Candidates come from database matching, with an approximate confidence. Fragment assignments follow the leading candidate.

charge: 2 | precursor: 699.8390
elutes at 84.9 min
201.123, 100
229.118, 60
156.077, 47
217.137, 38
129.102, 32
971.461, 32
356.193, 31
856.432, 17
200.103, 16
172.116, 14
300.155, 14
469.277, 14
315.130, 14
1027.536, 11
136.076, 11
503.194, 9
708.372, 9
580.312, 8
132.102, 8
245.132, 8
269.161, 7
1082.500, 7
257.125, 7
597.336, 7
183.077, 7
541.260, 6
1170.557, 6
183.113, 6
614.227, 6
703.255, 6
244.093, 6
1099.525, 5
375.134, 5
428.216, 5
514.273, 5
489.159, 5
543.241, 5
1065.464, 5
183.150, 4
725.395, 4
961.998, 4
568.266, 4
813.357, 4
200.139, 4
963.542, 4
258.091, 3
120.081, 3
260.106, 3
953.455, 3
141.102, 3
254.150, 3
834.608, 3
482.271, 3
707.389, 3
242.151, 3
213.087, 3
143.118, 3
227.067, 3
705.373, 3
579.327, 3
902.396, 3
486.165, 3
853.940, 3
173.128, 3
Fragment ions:
156.077  y1
269.161  y2
356.193  y3
469.277  y4
597.336  y5
725.395  y6
856.432  y7
971.461  y8
1099.525  y9
1170.557  y10
229.118  b2
300.155  b3
428.216  b4
543.241  b5
579.327  y5-H2O
580.312  y5-NH3
707.389  y6-H2O
708.372  y6-NH3
953.455  y8-H2O
1082.500  y9-NH3
541.260  y9-H2O(2+)
201.123  a2
200.103  int(AQ)
242.151  int(QI)
244.093  int(QD)
257.125  int(QQ)
260.106  int(MQ)
315.130  int(AQD)
375.134  int(QDM)
503.194  int(QDMQ)
Proposed peptide: DLAQDMQQISLH (almost certain)
Formula: C58H95N17O21S
Error: +1.8 ppm
Intensity explained: 67%
Bond coverage: 10 of 11
Residues whose order the peaks leave open: D1-L2

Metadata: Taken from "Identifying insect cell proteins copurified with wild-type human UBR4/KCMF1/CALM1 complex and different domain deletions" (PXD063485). The sample was sourced from Trichoplusia ni. Recorded for this sample: strain: High Five cells; material: purified recombinant human UBR4/KCMF1/CALM1 complex with copurified insect proteins; extract: HisTrap affinity and size-exclusion purification. Digestion: Asp-N. MS2 spectra: HCD, acquired on Orbitrap Exploris 480.